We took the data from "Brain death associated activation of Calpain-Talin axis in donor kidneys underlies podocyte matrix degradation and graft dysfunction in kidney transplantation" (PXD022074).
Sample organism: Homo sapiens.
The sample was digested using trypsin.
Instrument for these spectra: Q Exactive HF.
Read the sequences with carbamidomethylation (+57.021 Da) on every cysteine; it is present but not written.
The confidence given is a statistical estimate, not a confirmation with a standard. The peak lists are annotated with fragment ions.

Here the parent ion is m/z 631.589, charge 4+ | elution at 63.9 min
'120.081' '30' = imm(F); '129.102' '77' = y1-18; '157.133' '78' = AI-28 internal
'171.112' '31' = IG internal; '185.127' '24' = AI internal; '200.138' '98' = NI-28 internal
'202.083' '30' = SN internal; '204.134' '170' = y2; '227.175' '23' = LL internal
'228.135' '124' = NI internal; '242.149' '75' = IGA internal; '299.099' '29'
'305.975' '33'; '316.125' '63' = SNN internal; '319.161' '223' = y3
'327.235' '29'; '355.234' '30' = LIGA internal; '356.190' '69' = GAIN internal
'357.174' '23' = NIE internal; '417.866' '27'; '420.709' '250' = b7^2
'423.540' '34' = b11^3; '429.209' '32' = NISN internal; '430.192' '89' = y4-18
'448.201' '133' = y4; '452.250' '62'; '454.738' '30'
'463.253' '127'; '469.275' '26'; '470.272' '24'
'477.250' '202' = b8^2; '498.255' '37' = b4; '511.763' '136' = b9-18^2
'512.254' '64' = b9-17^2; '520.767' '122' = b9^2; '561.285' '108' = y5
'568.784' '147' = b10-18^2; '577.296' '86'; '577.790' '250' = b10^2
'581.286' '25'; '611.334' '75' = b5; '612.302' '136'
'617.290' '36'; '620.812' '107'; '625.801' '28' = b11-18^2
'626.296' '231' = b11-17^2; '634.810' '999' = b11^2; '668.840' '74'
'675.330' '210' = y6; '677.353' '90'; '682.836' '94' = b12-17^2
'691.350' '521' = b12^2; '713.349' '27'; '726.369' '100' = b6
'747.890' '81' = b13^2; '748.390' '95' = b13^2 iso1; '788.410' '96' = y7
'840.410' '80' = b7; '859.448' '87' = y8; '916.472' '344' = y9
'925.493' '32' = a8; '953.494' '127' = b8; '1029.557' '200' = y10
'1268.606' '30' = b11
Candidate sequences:
#1 FRGHLDNISNNLLIGAINIEN[Deamidated]GK | 0.99
Molecular formula: C110H179N33O35
Bonds covered: 18 of 22
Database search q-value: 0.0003
From protein: Aconitate hydratase, mitochondrial (ACO2, Q99798)
Residues: 606-628
Species: Homo sapiens
Neutral mass: 2522.327 Da